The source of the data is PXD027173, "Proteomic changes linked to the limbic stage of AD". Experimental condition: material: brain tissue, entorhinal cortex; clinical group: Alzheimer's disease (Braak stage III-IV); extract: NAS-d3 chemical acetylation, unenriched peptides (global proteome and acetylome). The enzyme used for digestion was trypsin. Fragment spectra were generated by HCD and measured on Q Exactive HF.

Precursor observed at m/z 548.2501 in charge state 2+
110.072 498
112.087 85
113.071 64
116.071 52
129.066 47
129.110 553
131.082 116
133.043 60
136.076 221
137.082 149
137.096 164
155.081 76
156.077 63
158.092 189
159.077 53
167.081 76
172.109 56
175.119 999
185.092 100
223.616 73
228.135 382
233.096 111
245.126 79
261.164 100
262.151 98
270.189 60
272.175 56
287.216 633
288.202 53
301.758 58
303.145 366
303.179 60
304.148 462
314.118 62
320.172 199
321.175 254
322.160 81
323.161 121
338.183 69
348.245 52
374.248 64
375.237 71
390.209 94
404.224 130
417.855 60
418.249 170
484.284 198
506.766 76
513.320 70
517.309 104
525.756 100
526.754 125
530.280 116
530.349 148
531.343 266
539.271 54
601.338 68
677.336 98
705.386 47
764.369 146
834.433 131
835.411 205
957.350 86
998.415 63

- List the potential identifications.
  EMASC[Carbamidomethyl]ITQR
Match probability: 99%

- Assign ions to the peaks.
  * 112.087 = imm(R-NH3)
* 133.043 = imm(C(cam))
* 158.092 = y1-NH3
* 175.119 = y1
* 233.096 = a2
* 303.179 = y2
* 314.118 = b3-H2O
* 404.224 = y3
* 517.309 = y4
* 677.336 = y5
* 764.369 = y6
* 835.411 = y7

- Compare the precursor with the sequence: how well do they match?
  Against the calculated m/z of 548.2497, the error is +0.7 ppm.

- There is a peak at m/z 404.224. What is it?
  Peak at m/z 404.224, assigned y3: the last 3 residues (TQR), charge 1+.

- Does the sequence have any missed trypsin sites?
  None.

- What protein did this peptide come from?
  Pre-rRNA-processing protein TSR2 homolog (TSR2, Q969E8), residues 110 to 118.